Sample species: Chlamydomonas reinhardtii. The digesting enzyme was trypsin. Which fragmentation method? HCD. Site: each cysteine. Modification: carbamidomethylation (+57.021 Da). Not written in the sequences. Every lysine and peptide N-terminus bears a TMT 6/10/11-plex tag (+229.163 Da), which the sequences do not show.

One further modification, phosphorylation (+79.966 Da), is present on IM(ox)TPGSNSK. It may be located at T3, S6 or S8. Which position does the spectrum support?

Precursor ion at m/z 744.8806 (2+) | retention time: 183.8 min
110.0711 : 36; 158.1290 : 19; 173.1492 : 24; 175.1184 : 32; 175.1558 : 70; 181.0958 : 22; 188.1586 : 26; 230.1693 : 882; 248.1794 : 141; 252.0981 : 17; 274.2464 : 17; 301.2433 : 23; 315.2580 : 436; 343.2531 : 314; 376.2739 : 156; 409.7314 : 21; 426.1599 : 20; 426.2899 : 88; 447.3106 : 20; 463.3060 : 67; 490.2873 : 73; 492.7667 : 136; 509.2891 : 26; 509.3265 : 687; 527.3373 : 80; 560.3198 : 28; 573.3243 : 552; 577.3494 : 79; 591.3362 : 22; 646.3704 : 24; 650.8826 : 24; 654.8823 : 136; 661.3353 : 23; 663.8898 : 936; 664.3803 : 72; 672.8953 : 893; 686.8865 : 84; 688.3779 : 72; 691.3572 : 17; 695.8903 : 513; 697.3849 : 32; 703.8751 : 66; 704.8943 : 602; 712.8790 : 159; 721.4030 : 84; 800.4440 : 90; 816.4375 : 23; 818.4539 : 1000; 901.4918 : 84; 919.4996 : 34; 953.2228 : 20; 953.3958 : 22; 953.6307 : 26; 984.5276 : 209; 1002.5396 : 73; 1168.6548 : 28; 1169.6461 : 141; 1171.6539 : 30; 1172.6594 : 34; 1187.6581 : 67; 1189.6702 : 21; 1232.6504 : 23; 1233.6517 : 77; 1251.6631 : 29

The position is T3, as in IM(ox)T(ph)PGSNSK. A fit to y4 at 664.3803, y5 at 721.4030 and y6 at 818.4539 is obtained with T3 and not with S6. When tested against y3 at 577.3494, y5 at 721.4030 and y6 at 818.4539, the placement at T3 holds and the placement at S8 does not.

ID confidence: 99%
Interpreted peaks: 376.2739 -> y1 | 463.3060 -> y2 | 577.3494 -> y3 | 664.3803 -> y4 | 721.4030 -> y5 | 818.4539 -> y6 | 409.7314 -> y6^2+ | 343.2531 -> b1 | 490.2873 -> b2 | 560.3198 -> y3-NH3 | 646.3704 -> y4-H2O | 800.4440 -> y6-H2O | 901.4918 -> y7-H3PO4 | 426.2899 -> b2-CH4SO | 573.3243 -> b3-H3PO4 | 315.2580 -> a1 | 695.8903 -> precursor-H3PO4^2+ | 712.8790 -> precursor-CH4SO^2+ | 230.1693 -> cleaved tag